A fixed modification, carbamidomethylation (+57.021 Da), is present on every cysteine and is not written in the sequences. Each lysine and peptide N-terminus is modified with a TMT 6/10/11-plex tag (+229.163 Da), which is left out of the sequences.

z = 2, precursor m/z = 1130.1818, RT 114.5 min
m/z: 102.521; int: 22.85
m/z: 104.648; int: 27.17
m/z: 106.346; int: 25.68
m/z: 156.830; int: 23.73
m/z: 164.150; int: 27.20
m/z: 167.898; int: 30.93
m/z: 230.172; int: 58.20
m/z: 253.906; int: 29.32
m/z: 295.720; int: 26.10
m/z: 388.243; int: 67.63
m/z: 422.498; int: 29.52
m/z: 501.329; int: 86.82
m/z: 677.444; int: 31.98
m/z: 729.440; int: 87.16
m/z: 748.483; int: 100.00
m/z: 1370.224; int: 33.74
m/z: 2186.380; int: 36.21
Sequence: SALLDSIQNLQVALTSK
ID confidence: 0.90
Calculated monoisotopic mass: 2258.3251 Da
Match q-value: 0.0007
Order taken from the database: S1-A2, L4-D5, S6-V12, L14-K17
Marked peaks: 748.483 [y5], 729.440 [b5], 501.329 [b3], 388.243 [b2], 230.172 [whole tag], 677.444 [y4]

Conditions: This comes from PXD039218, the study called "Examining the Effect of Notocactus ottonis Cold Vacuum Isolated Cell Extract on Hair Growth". Conditions of this sample: organism: Mus musculus; material: skin; treatment: vehicle (propylene glycol, ethanol, water); time: 1 week; fraction: 4. The protein sample was treated with trypsin for digestion. Instrument: Q Exactive (fragmentation by HCD).